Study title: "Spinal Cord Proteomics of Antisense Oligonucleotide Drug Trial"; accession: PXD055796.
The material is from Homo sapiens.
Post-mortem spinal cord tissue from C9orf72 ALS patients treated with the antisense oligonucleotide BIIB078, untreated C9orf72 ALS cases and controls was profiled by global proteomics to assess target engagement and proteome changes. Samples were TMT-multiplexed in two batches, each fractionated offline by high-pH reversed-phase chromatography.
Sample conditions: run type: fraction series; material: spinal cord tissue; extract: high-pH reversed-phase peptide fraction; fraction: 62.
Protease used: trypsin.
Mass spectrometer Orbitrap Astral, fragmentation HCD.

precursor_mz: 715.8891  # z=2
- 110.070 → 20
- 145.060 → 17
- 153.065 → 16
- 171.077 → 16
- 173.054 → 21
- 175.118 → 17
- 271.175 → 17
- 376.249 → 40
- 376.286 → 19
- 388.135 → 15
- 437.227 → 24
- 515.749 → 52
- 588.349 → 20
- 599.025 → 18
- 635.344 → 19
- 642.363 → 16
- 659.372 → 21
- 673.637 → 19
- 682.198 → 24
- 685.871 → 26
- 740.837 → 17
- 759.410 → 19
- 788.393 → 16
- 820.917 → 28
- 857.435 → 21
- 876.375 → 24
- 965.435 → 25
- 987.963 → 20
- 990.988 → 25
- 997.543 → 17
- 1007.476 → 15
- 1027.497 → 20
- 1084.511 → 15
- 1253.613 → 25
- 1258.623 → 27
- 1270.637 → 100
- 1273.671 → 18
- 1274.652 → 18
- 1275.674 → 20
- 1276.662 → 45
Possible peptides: {"[TMTpro]-VC[Carbamidomethyl]AHEELLR": "confident"}
Molecular formula: C55[13C]7H104N16[15N]2O18S
Matched intensity: 19%
Cleavages seen: 5 of 8
Termini: one end was not made by the enzyme
Peak annotations:
| m/z | ion |
|---|---|
| 110.070 | imm H |
| 175.118 | y1 |
| 271.175 | y2-NH3 |
| 376.286 | a1 |
| 515.749 | b6²⁺ |
| 635.344 | b3 |
| 659.372 | y5 |
| 1027.497 | y8 |